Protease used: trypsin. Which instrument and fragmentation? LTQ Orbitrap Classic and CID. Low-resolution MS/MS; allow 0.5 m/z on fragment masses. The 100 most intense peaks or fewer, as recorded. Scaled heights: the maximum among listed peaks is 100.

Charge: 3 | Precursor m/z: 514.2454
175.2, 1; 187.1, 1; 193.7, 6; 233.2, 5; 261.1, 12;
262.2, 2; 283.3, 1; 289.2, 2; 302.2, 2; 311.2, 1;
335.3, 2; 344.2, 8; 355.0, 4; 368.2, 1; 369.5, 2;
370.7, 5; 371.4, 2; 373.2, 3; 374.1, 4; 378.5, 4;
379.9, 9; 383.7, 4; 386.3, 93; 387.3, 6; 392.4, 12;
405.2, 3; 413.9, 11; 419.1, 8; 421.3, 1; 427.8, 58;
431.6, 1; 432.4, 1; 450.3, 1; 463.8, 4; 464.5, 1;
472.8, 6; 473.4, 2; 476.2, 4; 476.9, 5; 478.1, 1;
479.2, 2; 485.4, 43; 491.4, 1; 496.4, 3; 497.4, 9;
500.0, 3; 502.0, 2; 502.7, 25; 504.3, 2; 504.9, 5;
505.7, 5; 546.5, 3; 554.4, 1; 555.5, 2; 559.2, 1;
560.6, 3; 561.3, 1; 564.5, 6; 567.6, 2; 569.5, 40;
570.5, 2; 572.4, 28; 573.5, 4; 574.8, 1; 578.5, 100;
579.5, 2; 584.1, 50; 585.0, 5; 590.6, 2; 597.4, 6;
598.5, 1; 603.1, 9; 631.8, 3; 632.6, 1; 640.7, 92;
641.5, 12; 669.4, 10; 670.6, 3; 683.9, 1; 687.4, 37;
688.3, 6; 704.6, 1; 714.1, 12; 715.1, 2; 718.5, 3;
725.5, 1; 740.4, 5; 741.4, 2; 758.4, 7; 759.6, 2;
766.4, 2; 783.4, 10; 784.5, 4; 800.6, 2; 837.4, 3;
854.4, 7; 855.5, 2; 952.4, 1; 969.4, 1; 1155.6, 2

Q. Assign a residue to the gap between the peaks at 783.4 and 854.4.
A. The match is alanine (A): gap 71.0, residue mass 71.0.

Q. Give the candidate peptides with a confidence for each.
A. QHALFWADGEPNR
Certainty: 99%

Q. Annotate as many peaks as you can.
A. 386.3 -> y3 +PNR, 193.7 -> y3++, 572.4 -> y5 +GE, 687.4 -> y6 +D, 344.2 -> y6++, 758.4 -> y7 +A, 379.9 -> y7++, 472.8 -> y8++ +W, 546.5 -> y9++ +F, 603.1 -> y10++ +L, 597.4 -> b5, 783.4 -> b6 +W, 392.4 -> b6++, 854.4 -> b7 +A, 427.8 -> b7++, 485.4 -> b8++ +D, 578.5 -> b10++ +GE, 497.4 -> y4-H2O, 669.4 -> y6-H2O, 766.4 -> b6-NH3, 419.1 -> b7-H2O++ or b7-NH3++, 387.3 -> y3 isotope, 573.5 -> y5 isotope, 598.5 -> b5 isotope, 670.6 -> y6-H2O isotope, 688.3 -> y6 isotope, 759.6 -> y7 isotope, 784.5 -> b6 isotope, 855.5 -> b7 isotope

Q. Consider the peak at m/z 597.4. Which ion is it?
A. Assignment for m/z 597.4: b5, i.e. the first 5 residues (QHALF), charge 1+.